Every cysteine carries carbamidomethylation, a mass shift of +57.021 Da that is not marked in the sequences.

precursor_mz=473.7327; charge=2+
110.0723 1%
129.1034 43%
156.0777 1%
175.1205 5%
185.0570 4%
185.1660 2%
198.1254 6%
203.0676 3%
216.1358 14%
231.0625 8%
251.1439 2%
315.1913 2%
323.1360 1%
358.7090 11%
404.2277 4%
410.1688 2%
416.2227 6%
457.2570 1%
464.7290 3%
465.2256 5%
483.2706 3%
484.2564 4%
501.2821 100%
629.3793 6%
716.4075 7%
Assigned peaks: 501.28 (y4) | 216.14 (int SK) | 358.71 (y6++) | 231.06 (b2) | 716.41 (y6) | 629.38 (y5) | 198.13 (int SK-H2O) | 416.22 (y7++) | 465.23 (precursor-NH3++) | 175.12 (y1) | 404.23 (y3) | 484.26 (y4-NH3) | 203.07 (a2) | 464.73 (precursor-H2O++) | 483.27 (y4-H2O) | 315.19 (y5++) | 251.14 (y4++)
Best hit: DDSKPTQR 90%
Mods: none | Chemical formula: C37H63N13O16 | Error: -0.8 ppm | Matched intensity: 77% | Source protein: L-aminoadipate-semialdehyde dehydrogenase-phosphopantetheinyl transferase (AASDHPPT, Q9NRN7) | Location: 260-267 | Organism: Homo sapiens | Measured neutral mass: 945.451 Da

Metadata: Species sampled: Homo sapiens. Fragmentation used: HCD.